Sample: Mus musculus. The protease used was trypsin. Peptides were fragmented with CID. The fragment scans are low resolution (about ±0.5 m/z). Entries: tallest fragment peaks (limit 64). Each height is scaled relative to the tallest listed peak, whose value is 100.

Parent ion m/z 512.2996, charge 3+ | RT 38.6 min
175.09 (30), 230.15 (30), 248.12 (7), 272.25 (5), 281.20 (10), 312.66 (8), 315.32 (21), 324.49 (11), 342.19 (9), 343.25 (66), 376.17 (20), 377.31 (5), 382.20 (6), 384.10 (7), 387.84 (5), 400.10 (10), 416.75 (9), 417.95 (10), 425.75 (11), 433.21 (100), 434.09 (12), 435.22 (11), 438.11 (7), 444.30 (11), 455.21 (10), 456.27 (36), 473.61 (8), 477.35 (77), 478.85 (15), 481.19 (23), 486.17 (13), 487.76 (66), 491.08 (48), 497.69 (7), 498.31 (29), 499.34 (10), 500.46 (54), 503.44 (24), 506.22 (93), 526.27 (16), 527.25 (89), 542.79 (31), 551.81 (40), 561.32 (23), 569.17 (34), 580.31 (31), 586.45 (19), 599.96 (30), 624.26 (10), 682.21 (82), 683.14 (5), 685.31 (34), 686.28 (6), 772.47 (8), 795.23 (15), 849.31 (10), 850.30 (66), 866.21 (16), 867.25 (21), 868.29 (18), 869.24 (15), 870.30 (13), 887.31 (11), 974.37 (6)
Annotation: 281.20 (y3^2) | 343.25 (b5^2) | 376.17 (y1) | 377.31 (y1 iso1) | 382.20 (y5^2) | 416.75 (y6-18^2) | 425.75 (y6^2) | 433.21 (y2) | 434.09 (y2 iso1) | 444.30 (b7^2) | 478.85 (b8-18^2) | 487.76 (b8^2) | 506.22 (precursor-18^3) | 542.79 (b9-18^2) | 551.81 (b9^2) | 561.32 (y3) | 580.31 (b10^2) | 586.45 (b4) | 685.31 (b5) | 686.28 (b5 iso1) | 772.47 (b6) | 850.30 (y6) | 887.31 (b7) | 974.37 (b8)
Proposed sequence: (tmt)-VTGVVSDSQGK(tmt) (0.99)
Modified residues: a TMT 6/10/11-plex tag on the N-terminus and a TMT 6/10/11-plex tag on K11
Elemental formula: C60[13C]8H117N15[15N]2O22
Error: +0.1 ppm
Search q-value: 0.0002
Protein match: Oxysterol-binding protein 2 (Osbp2, Q5QNQ6)
Position in protein: 728-738
Precursor neutral mass: 1533.877 Da